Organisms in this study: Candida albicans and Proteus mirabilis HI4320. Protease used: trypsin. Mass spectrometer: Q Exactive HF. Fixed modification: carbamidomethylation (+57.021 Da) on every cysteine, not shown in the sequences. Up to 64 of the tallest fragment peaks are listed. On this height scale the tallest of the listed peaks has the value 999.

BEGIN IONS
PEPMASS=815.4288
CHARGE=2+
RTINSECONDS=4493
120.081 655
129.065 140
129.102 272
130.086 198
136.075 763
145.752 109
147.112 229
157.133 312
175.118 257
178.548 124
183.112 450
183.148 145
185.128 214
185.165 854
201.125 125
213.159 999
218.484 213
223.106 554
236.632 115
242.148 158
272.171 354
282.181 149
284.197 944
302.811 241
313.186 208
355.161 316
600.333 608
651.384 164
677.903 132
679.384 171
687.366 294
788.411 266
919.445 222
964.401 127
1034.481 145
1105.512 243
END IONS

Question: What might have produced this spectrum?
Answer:
* VIALQADMTSPEQVK | confident, 99%

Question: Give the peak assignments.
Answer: 147.112 is y1 | 600.333 is y5 | 687.366 is y6 | 788.411 is y7 | 919.445 is y8 | 1034.481 is y9 | 1105.512 is y10 | 213.159 is b2 | 284.197 is b3 | 129.102 is y1-H2O | 130.086 is y1-NH3 | 185.165 is a2 | 157.133 is IA-CO internal | 185.128 is IA internal | 242.148 is LQ internal | 313.186 is ALQ internal | 355.161 is PEQ internal

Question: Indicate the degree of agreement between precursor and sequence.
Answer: The calculated m/z equals 815.4295; accordingly, the error equals -0.8 ppm.

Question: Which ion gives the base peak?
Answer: m/z 213.159: b2, the first 2 residues (VI), charge 1+.